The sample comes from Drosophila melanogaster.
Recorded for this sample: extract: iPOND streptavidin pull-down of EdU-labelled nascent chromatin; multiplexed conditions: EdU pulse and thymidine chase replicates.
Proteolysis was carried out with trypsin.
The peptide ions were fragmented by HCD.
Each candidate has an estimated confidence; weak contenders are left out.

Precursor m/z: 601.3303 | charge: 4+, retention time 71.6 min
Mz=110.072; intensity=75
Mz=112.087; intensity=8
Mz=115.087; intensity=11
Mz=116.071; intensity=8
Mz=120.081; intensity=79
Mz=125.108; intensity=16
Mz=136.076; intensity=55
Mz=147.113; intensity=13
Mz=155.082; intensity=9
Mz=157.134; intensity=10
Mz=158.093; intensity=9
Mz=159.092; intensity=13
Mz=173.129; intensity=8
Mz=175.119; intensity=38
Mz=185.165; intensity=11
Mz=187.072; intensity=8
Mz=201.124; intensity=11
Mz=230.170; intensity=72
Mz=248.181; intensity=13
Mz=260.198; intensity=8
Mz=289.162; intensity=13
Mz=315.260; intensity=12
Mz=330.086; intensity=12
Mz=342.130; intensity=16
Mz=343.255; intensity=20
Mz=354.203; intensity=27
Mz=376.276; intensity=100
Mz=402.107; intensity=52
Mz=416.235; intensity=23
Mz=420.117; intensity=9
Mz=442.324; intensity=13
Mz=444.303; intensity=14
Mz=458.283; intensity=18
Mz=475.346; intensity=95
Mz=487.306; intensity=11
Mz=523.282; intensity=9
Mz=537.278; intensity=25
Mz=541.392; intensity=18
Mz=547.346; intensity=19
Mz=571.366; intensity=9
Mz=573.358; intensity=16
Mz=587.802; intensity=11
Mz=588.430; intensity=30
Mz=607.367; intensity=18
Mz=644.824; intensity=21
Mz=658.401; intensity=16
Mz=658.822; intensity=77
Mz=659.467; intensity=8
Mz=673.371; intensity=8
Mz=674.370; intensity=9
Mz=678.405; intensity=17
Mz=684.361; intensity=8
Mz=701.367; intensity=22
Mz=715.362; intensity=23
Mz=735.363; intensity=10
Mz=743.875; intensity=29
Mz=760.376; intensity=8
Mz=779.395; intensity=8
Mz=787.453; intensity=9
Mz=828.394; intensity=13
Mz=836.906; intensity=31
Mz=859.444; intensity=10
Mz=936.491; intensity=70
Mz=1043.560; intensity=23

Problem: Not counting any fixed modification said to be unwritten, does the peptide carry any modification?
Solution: Yes (a TMT 6/10/11-plex tag on the N-terminus and a TMT 6/10/11-plex tag on K18).

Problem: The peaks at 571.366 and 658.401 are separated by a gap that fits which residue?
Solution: The residue matching the gap of 87.035 is serine (S), residue mass 87.032.

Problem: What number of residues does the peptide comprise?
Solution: 18 residues.

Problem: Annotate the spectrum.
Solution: immonium H = 110.072, immonium Y = 136.076, int. LS-CO = 173.129, int. AD = 187.072, int. LS = 201.124, cleaved tag = 230.170, a1 = 315.260, b1 = 343.255, y1 = 376.276, b2 = 458.283, y2 = 475.346, b7^2 = 537.278, b3 = 571.366, y3 = 588.430, b4 = 658.401, b9^2 = 658.822, y4 = 659.467, b10^2 = 715.362, b11-NH3^2 = 735.363, b11^2 = 743.875, b12^2 = 779.395, b13-NH3^2 = 828.394, b13^2 = 836.906, b6 = 936.491

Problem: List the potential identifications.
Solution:
- [TMT6plex]-IDLSYDHENLGADAALVK[TMT6plex]: firm, 99%

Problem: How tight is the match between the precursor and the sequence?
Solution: The theoretical value, m/z 601.3296, yields a relative error of +1.1 ppm.